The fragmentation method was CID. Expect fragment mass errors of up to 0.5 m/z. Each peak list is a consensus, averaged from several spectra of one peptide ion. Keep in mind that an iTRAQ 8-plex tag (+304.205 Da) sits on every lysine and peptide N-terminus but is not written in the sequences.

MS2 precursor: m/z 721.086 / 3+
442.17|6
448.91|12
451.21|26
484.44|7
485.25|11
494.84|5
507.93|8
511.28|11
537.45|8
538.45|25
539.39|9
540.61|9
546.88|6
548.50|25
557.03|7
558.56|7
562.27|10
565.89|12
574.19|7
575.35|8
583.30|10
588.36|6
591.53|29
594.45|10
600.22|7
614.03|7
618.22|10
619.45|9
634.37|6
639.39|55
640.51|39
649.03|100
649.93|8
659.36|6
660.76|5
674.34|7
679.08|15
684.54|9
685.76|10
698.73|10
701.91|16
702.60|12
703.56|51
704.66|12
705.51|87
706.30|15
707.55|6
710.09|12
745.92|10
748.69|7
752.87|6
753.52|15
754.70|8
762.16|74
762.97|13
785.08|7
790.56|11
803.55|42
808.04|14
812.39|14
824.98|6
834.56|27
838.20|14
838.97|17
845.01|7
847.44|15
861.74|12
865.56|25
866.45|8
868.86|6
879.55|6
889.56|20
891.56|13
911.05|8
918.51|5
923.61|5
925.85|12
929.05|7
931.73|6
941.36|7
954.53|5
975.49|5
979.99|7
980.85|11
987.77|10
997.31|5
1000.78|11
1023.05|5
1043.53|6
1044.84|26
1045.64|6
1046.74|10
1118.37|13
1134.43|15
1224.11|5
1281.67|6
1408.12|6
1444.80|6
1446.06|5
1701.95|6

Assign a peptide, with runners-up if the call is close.
QDALQALHDLITSK
Estimated confidence: firm

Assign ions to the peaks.
451.21 = y(1); 538.45 = y(2); 639.39 = y(3); 865.56 = y(5); 980.85 = y(6); 548.50 = b(2); 931.73 = b(6); 591.53 = b(8)²⁺; 649.03 = b(9)²⁺; 705.51 = b(10)²⁺; 762.16 = b(11)²⁺; 812.39 = b(12)²⁺; 803.55 = b(12)-H2O²⁺; 539.39 = y(2) isotope; 866.45 = y(5) isotope

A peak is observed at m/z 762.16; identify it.
The ion observed at m/z 762.16 is b(11)²⁺. It represents the first 11 residues (QDALQALHDLI), charge 2+.

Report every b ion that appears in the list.
b2, b6, b8, b9, b10, b11 and b12.

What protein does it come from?
Eukaryotic translation initiation factor 3 subunit A (TIF3A1, Q9LD55), residues 24 to 37.

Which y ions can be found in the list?
y1, y2, y3, y5 and y6.